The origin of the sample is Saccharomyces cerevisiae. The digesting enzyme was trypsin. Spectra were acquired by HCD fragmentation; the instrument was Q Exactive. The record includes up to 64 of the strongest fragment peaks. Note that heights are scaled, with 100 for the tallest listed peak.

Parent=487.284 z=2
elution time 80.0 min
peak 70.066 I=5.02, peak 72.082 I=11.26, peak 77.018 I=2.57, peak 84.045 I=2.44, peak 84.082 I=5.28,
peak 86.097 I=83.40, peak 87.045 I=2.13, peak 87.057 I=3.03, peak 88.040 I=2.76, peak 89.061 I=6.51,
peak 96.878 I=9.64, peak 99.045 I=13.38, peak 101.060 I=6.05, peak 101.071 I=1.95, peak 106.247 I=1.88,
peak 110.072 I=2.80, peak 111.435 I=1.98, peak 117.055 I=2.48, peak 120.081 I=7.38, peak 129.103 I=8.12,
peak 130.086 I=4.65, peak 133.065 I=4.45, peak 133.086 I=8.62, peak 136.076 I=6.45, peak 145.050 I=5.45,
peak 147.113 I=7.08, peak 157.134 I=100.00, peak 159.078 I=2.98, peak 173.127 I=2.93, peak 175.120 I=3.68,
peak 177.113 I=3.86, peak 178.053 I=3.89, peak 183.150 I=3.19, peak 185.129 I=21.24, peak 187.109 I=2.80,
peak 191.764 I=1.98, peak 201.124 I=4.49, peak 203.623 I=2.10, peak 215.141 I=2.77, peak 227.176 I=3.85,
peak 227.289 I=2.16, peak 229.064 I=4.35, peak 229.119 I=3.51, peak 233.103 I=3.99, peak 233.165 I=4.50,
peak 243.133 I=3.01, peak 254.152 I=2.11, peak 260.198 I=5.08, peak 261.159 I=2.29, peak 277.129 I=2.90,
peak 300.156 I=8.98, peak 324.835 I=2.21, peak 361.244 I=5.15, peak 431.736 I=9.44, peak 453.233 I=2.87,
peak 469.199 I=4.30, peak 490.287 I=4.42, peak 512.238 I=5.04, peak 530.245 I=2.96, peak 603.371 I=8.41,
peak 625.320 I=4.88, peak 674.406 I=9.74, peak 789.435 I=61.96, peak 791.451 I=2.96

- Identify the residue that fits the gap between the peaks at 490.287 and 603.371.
  The gap is 113.084, which matches leucine or isoleucine (L/I), residue mass 113.084.

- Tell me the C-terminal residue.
  Lysine, K.

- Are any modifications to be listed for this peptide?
  None.

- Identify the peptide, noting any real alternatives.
  AIDALETIK, probability 0.99

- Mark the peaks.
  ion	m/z
y1	147.113
y2	260.198
y3	361.244
y4	490.287
y5	603.371
y6	674.406
y7	789.435
b2	185.129
b3	300.156
y1-18	129.103
y1-17	130.086
a2	157.134
ID-28 internal	201.124
TI internal	215.141
ID internal	229.119
LE internal	243.133
imm. E-18	84.045
imm. K-17	84.082
imm. L/I	86.097
imm. D	88.040